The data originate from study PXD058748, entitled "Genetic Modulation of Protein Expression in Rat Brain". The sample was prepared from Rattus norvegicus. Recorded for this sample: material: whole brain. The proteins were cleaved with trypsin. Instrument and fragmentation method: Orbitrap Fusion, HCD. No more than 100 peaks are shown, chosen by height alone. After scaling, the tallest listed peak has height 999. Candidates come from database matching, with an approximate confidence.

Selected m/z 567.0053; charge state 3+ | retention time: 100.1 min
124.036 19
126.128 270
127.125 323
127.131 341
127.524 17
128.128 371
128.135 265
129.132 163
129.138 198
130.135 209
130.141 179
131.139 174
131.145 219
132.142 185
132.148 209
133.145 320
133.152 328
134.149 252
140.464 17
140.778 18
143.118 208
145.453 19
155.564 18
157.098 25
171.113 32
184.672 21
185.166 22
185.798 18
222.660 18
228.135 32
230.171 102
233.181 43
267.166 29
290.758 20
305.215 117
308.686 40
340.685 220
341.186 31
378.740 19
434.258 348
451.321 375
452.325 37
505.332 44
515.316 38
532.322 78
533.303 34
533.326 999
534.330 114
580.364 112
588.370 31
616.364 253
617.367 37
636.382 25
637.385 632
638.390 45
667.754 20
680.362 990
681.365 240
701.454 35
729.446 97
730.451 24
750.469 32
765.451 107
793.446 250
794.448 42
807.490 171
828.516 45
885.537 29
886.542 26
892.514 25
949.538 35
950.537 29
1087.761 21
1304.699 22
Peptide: [TMTpro]-EVM[Oxidation]IVGIGEK[TMTpro]
Estimated confidence: high, 99%
Modified residues: a TMTpro tag on the N-terminus, oxidation on M3 and a TMTpro tag on K10 | Share of listed intensity explained: 91% | Measured neutral mass: 1697.994 Da
Fragment matches:
* 533.326 = b2
* 680.362 = b3
* 637.385 = y3
* 451.321 = y1
* 128.128 = reporter
* 434.258 = b1
* 127.131 = reporter
* 133.152 = reporter
* 127.125 = reporter
* 133.145 = reporter
* 126.128 = reporter
* 128.135 = reporter
* 616.364 = b3-CH4SO
* 134.149 = reporter
* 793.446 = b4
* 681.365 = b3 isotope
* 131.145 = reporter
* 130.135 = reporter
* 132.148 = reporter
* 143.118 = int. GI-CO
* 129.138 = reporter
* 132.142 = reporter
* 130.141 = reporter
* 131.139 = reporter
* 807.490 = y5
* 129.132 = reporter
* 305.215 = whole tag
* 534.330 = b2 isotope
* 580.364 = y2
* 765.451 = a4
* 729.446 = b4-CH4SO
* 828.516 = b5-CH4SO
* 638.390 = y3 isotope
* 505.332 = a2
* 794.448 = b4 isotope
* 515.316 = b2-H2O
* 617.367 = b3-CH4SO isotope
* 452.325 = y1 isotope
* 949.538 = b6
* 171.113 = int. GI
* 750.469 = y4
* 228.135 = int. GIG
* 885.537 = b6-CH4SO
* 950.537 = b6 isotope
* 886.542 = b6-CH4SO isotope
* 892.514 = b5
* 157.098 = int. VG
* 730.451 = b4-CH4SO isotope